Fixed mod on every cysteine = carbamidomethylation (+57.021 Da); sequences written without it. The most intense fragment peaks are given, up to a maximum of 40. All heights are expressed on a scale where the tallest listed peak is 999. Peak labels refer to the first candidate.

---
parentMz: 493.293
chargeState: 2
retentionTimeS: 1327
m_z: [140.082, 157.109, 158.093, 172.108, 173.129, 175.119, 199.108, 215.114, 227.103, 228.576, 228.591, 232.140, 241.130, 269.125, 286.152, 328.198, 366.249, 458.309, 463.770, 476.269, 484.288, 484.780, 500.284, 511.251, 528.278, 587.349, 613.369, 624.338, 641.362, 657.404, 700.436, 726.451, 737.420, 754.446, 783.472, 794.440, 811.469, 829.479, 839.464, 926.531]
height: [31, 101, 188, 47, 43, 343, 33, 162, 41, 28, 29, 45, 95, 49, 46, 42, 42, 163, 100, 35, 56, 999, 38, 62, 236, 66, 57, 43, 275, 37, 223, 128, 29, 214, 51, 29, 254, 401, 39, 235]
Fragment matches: 157.109 (y1-H2O), 158.093 (y1-NH3), 175.119 (y1), 215.114 (y2-NH3), 232.140 (y2), 269.125 (b2-NH3), 286.152 (b2), 328.198 (y3-NH3), 458.309 (y4), 484.288 (precursor-H2O++), 484.780 (precursor-NH3++), 500.284 (a4), 511.251 (b4-NH3), 528.278 (b4), 587.349 (y5), 613.369 (a5), 624.338 (b5-NH3), 641.362 (b5), 700.436 (y6), 726.451 (a6), 737.420 (b6-NH3), 754.446 (b6), 783.472 (a7), 794.440 (b7-NH3), 811.469 (b7), 829.479 (y7)
Peptide candidates:
1) RELELLGR	0.99
Bond coverage: 7 of 7
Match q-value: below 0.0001
Organism: Homo sapiens

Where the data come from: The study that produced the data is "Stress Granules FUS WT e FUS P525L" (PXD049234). Derived from Homo sapiens. Recorded for this sample: material: stress granule immunoprecipitate; genotype: FUS P525L; treatment: anti-GFP pull-down (GFP-G3BP1); stress: sodium arsenite 0.5 mM. For digestion, trypsin was used. Tandem mass spectra were obtained on Orbitrap Exploris 480 by means of HCD fragmentation.